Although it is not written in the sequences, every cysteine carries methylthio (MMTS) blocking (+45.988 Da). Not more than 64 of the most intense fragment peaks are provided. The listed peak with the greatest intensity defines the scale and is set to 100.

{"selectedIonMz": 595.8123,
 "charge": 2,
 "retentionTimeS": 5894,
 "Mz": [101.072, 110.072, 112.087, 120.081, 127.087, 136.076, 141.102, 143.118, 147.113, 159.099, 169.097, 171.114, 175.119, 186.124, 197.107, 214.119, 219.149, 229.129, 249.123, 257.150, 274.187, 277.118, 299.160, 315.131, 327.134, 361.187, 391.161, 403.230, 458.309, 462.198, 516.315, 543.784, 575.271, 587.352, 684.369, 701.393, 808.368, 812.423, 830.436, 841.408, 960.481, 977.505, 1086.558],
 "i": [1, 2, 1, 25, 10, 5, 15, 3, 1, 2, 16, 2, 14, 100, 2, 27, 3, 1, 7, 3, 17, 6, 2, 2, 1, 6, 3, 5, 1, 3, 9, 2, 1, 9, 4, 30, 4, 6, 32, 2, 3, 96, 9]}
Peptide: NVFENALEVR
Estimated confidence: very strong
Mods: none; Chemical formula: C52H83N15O17; Bonds covered: 8 of 9; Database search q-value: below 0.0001; Taxon: Gallus gallus; Neutral mass: 1189.610 Da
Annotated peaks:
112.087 → imm(R-17)
120.081 → imm(F)
175.119 → y1
186.124 → a2
214.119 → b2
249.123 → int FE-28
274.187 → y2
277.118 → int FE
315.131 → int ENA
361.187 → b3
391.161 → int FEN
403.230 → y3
462.198 → int FENA
516.315 → y4
587.352 → y5
684.369 → y6-17
701.393 → y6
812.423 → y7-18
830.436 → y7
960.481 → y8-17
977.505 → y8

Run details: organism=Gallus gallus. Sample details: strain: specific-pathogen-free White Leghorn; material: spleen; time: 4 days post-infection. Digestion was done with trypsin. Acquisition instrument: Q Exactive.